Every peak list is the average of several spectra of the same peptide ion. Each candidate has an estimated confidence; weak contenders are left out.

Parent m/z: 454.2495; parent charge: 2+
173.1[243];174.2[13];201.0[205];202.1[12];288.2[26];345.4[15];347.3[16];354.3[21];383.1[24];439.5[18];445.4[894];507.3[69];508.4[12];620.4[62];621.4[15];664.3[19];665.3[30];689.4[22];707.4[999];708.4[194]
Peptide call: SLSIC(cam)SLK - 99%
Monoisotopic mass: 906.4845 Da
Matched intensity: 96%
Species: Gallus gallus
Residues the ladder does not order: S1-L2, S6-K8
Identified fragments: 173.1 -> a2; 201.0 -> b2; 288.2 -> b3; 347.3 -> y3; 354.3 -> y6^2+; 445.4 -> parent-H2O^2+; 507.3 -> y4; 508.4 -> y4 13C; 620.4 -> y5; 621.4 -> y5 13C; 689.4 -> y6-H2O; 707.4 -> y6; 708.4 -> y6 13C

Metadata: This one is from Gallus gallus. Precursor fragmentation: CID. Fragment tolerance: 0.5 m/z.